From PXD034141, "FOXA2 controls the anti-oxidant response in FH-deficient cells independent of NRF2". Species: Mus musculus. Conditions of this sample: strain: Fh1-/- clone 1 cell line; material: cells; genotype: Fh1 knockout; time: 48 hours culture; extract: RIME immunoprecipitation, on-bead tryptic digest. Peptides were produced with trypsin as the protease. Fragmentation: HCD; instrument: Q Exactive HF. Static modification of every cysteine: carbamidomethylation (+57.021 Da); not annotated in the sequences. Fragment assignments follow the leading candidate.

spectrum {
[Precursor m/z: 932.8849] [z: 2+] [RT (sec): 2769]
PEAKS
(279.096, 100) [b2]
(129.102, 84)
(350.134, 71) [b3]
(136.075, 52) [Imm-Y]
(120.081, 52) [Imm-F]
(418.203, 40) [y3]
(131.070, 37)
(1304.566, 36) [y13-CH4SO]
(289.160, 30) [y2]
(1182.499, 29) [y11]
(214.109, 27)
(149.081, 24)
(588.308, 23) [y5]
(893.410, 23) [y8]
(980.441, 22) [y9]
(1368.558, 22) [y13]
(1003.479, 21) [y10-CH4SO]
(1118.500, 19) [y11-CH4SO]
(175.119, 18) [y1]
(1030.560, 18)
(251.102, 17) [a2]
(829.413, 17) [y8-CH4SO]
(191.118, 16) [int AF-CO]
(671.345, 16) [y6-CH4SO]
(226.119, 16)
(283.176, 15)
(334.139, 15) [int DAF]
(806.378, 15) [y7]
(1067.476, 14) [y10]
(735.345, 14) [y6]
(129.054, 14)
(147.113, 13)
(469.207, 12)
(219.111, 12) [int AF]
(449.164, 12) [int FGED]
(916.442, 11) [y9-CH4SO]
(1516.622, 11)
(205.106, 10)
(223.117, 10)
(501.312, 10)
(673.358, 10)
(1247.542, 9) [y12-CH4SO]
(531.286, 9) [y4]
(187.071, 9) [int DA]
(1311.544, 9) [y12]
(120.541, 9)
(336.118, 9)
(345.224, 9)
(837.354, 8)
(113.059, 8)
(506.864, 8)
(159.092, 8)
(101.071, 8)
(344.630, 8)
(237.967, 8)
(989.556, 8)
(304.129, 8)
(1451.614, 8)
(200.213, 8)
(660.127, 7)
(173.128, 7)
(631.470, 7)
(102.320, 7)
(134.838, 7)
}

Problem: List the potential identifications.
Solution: YDAFGEDSSSAM[+15.9949]GIENR
Chance of being right: 99%